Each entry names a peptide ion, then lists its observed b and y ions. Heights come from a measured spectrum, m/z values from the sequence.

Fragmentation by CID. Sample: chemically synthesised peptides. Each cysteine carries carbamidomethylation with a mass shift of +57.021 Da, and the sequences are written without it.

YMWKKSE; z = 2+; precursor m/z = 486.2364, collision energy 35
148.060/3% = y1;
235.092/6% = y2;
295.111/15% = b2;
339.184/17% = y5^2+;
363.187/16% = y3;
369.194/2% = b5^2+;
404.705/30% = y6^2+;
412.710/8% = b6^2+;
491.282/4% = y4;
609.285/2% = b4;
677.362/100% = y5;
737.380/10% = b5;
808.402/8% = y6;
824.412/3% = b6

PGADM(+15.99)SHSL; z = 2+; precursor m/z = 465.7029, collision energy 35
219.134/20% = y2;
226.119/7% = b3;
341.146/40% = b4;
356.640/40% = b7^2+;
400.156/100% = b8^2+;
417.177/13% = y8^2+;
443.225/33% = y4;
575.213/7% = b6;
590.260/27% = y5;
705.287/7% = y6;
712.272/33% = b7;
776.324/13% = y7;
833.346/13% = y8

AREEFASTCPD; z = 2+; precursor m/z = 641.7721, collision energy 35
231.098/33% = y2;
391.128/16% = y3;
446.712/1% = b8^2+;
486.231/3% = b4;
492.176/4% = y4;
526.727/7% = b9^2+;
575.253/3% = b10^2+;
579.208/13% = y5;
606.253/2% = y10^2+;
633.299/10% = b5;
650.245/2% = y6;
704.336/25% = b6;
791.368/11% = b7;
797.313/3% = y7;
892.416/23% = b8;
1052.447/100% = b9;
1055.399/2% = y9

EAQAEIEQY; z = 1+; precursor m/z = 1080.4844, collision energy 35
329.146/3% = b3;
400.183/5% = b4;
439.182/1% = y3;
529.225/18% = b5;
552.266/7% = y4;
642.309/53% = b6;
681.309/5% = y5;
752.346/8% = y6;
771.352/60% = b7;
880.405/10% = y7;
899.411/100% = b8;
951.442/5% = y8

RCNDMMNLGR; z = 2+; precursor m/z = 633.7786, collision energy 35
232.140/2% = y2;
295.658/1% = y5^2+;
317.139/2% = b2;
345.224/4% = y3;
361.178/1% = y6^2+;
404.649/2% = b6^2+;
418.691/3% = y7^2+;
431.182/6% = b3;
459.267/8% = y4;
461.670/3% = b7^2+;
475.713/2% = y8^2+;
518.212/12% = b8^2+;
546.209/93% = b4;
546.723/14% = b9^2+;
555.728/3% = y9^2+;
590.308/14% = y5;
677.249/7% = b5;
721.348/100% = y6;
808.290/9% = b6;
836.375/6% = y7;
922.333/15% = b7;
950.418/7% = y8;
1035.417/8% = b8;
1092.438/14% = b9;
1110.449/16% = y9

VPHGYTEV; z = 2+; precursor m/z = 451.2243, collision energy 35
197.128/1% = b2;
247.129/3% = y2;
328.164/3% = b6^2+;
334.187/8% = b3;
348.177/6% = y3;
391.209/2% = b4;
392.685/36% = b7^2+;
401.690/5% = y7^2+;
554.272/11% = b5;
568.261/1% = y5;
655.320/18% = b6;
705.320/2% = y6;
784.362/100% = b7;
802.373/6% = y7

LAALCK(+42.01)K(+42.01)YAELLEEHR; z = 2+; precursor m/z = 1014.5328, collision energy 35
312.178/27% = y2;
369.250/3% = b4;
441.220/40% = y3;
516.781/4% = b8^2+;
529.280/2% = b5;
552.299/7% = b9^2+;
570.263/71% = y4;
580.291/2% = y9^2+;
665.344/7% = y10^2+;
673.363/3% = b11^2+;
683.347/69% = y5;
699.386/12% = b6;
750.396/6% = y11^2+;
796.431/83% = y6;
830.412/54% = y12^2+;
858.948/2% = b14^2+;
869.491/29% = b7;
922.472/68% = y14^2+;
925.474/69% = y7;
927.477/17% = b15^2+;
996.511/81% = y8;
1032.555/16% = b8;
1103.592/15% = b9;
1159.574/100% = y9;
1232.634/14% = b10;
1329.680/42% = y10;
1345.718/17% = b11;
1458.802/8% = b12;
1499.785/19% = y11;
1587.845/8% = b13;
1659.816/9% = y12;
1716.888/1% = b14;
1853.947/2% = b15

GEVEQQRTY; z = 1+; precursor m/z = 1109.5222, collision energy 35
415.182/2% = b4;
439.230/3% = y3;
543.241/3% = b5;
567.289/4% = y4;
671.299/4% = b6;
695.347/44% = y5;
824.390/3% = y6;
827.401/31% = b7;
923.458/100% = y7;
928.448/18% = b8

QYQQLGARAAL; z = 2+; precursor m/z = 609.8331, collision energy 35
203.139/1% = y2;
274.176/1% = y3;
292.129/2% = b2;
420.188/4% = b3;
430.277/11% = y4;
464.272/3% = y9^2+;
473.249/14% = b8^2+;
501.314/8% = y5;
508.767/49% = b9^2+;
544.286/100% = b10^2+;
545.804/6% = y10^2+;
548.246/7% = b4;
558.336/28% = y6;
661.330/9% = b5;
671.420/15% = y7;
718.352/3% = b6;
789.389/7% = b7;
799.478/9% = y8;
945.490/10% = b8;
1016.527/7% = b9;
1087.564/2% = b10

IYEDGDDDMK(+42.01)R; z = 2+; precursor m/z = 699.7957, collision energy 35
277.155/28% = b2;
345.224/10% = y2;
406.197/13% = b3;
439.687/2% = y7^2+;
476.265/13% = y3;
497.201/1% = y8^2+;
521.224/18% = b4;
561.722/22% = y9^2+;
578.246/3% = b5;
591.292/18% = y4;
643.254/38% = y10^2+;
693.273/2% = b6;
706.319/14% = y5;
808.300/7% = b7;
821.346/15% = y6;
878.367/45% = y7;
923.326/6% = b8;
993.394/78% = y8;
1054.367/3% = b9;
1122.437/100% = y9;
1224.473/10% = b10;
1285.500/7% = y10

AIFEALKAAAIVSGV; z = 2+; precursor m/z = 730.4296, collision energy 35
262.140/16% = y3;
361.208/40% = y4;
387.231/2% = b7^2+;
474.292/22% = y5;
493.787/6% = b10^2+;
500.314/8% = y11^2+;
532.277/2% = b5;
545.329/43% = y6;
550.329/37% = b11^2+;
599.863/49% = b12^2+;
616.366/6% = y7;
638.369/4% = y13^2+;
643.379/31% = b13^2+;
645.361/14% = b6;
671.890/10% = b14^2+;
687.404/8% = y8;
694.911/1% = y14^2+;
773.456/5% = b7;
815.499/7% = y9;
844.493/7% = b8;
915.530/75% = b9;
928.583/4% = y10;
986.567/48% = b10;
999.620/1% = y11;
1099.651/100% = b11;
1198.719/53% = b12

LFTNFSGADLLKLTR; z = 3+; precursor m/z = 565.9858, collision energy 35
175.119/4% = y1;
261.160/20% = b2;
276.167/12% = y2;
362.207/5% = b3;
389.251/14% = y3;
429.774/13% = y7^2+;
465.293/2% = y8^2+;
476.250/3% = b4;
493.803/5% = y9^2+;
517.346/1% = y4;
537.319/21% = y10^2+;
623.319/6% = b5;
630.430/1% = y5;
654.353/3% = b12^2+;
667.875/14% = y12^2+;
710.351/5% = b6;
718.399/100% = y13^2+;
743.514/54% = y6;
791.933/12% = y14^2+

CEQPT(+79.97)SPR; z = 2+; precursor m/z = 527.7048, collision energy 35
175.119/25% = y1;
270.613/8% = y4^2+;
272.172/35% = y2;
290.081/43% = b2;
319.139/2% = y5^2+;
359.204/30% = y3;
383.168/11% = y6^2+;
418.139/89% = b3;
447.689/16% = y7^2+;
515.192/83% = b4;
540.218/25% = y4;
637.271/100% = y5;
696.206/15% = b5;
765.329/14% = y6;
783.238/5% = b6;
880.291/16% = b7;
894.372/2% = y7